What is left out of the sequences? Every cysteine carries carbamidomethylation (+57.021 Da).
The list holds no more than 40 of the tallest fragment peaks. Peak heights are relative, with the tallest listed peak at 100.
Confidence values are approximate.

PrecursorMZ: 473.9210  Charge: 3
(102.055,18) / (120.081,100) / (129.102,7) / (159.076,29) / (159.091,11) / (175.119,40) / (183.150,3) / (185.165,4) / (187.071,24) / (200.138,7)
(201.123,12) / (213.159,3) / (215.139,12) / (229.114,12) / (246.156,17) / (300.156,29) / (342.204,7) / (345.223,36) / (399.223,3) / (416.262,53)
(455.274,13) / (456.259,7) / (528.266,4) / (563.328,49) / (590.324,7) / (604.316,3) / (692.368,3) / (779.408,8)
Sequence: DALVELSEFAVAR
How sure: 99%
Monoisotopic mass: 1418.7405 Da
Precursor mass error: +0.4 ppm
Explained intensity: 84%
Backbone bonds with an ion: 11 of 12
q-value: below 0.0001
Protein match: Octaprenyl diphosphate synthase (ispB, Q88Q11)
Protein positions: 308-320
Organism: Pseudomonas putida
Precursor neutral mass: 1418.741 Da
Fragment matches: 175.119 [y1], 246.156 [y2], 345.223 [y3], 416.262 [y4], 563.328 [y5], 692.368 [y6], 779.408 [y7], 187.071 [b2], 300.156 [b3], 399.223 [b4], 528.266 [b5], 159.076 [a2], 185.165 [int(LV-CO)], 201.123 [int(LS)], 213.159 [int(LV)], 342.204 [int(LVE)], 102.055 [E immonium], 120.081 [F immonium]

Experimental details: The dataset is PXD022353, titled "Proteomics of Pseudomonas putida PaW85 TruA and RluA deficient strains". Species: Pseudomonas putida KT2440. Sample conditions: strain: PaW85 (KT2440 isogenic); material: whole cells; genotype: rluA deletion; medium: M9 glucose + casamino acids; time: mid-log phase. The digestion used trypsin. Analysis was carried out on LTQ Orbitrap XL.